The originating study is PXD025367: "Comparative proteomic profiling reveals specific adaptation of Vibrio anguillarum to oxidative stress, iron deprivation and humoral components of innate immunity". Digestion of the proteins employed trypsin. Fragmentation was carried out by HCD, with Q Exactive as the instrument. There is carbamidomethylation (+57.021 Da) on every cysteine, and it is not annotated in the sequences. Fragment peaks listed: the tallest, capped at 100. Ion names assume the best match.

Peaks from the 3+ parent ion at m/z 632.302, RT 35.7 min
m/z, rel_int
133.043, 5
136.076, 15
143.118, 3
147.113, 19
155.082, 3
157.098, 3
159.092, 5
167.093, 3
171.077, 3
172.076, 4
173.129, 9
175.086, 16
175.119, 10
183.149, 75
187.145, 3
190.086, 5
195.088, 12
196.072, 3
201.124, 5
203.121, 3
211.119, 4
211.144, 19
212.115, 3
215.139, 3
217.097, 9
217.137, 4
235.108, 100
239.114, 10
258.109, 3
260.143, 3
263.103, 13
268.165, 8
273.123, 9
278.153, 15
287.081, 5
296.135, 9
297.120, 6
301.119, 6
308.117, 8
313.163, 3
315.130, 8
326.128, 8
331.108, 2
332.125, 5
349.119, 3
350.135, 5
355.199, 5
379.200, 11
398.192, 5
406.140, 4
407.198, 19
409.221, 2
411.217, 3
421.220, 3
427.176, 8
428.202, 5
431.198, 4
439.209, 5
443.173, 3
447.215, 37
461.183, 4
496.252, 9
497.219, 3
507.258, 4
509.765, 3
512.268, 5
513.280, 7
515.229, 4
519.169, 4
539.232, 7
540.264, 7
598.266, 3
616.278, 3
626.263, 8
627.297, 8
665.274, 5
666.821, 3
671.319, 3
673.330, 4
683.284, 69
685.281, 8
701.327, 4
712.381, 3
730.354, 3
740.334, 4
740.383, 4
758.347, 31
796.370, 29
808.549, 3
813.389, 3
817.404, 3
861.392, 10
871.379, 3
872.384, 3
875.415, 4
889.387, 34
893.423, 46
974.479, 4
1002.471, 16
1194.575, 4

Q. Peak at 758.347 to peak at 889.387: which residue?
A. Subtraction gives 131.040, which matches the residue mass of methionine (M) (131.040).

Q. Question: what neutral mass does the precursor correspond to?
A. With 1.00728 as the proton mass, (m/z − 1.00728) × 3 = 1893.884 Da.

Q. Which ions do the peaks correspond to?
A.
a2 235.108
int. IP-28 183.149
y6 683.284
y8 893.423
y8^2 447.215
b8 889.387
b7 758.347
y7 796.370
y1 147.113
int. IP 211.144
b9 1002.471
y2 278.153
b2 263.103
int. HG 195.088
y3 379.200
int. TH 239.114
a8 861.392
int. SL-28 173.129
int. THG 296.135
int. PLG 268.165
int. HGM 326.128
y5 626.263
int. THGM 427.176
y4 539.232
b3 350.135
b3-18 332.125
int. SL 201.124
int. HGMI 439.209
y6-18 665.274
imm(C(cam)) 133.043
int. PLGS 355.199
a9 974.479
y8-18 875.415
b7-18 740.334
a6 673.330
int. GSCT 406.140
int. PLGSC 515.229
y11 1194.575
b6 701.327
int. TH-28 211.119
a7 730.354
b8-18+i 872.384
int. PLGSCT 616.278
y2-18 260.143
int. LT 215.139
b8-18 871.379
int. SCT 349.119
int. HG-28 167.093
int. LT-28 187.145
int. LTHG 409.221
int. SCT-18 331.108

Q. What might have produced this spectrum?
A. DFSLTHGMIPLGSCTMK
Confidence: 0.99

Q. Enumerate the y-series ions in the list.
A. y1, y2, y3, y4, y5, y6, y7, y8 and y11.

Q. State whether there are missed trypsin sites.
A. None.

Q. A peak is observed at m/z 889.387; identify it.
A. Identity of m/z 889.387: b8 - the first 8 residues (DFSLTHGM), charge 1+.

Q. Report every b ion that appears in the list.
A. b2, b3, b6, b7, b8 and b9.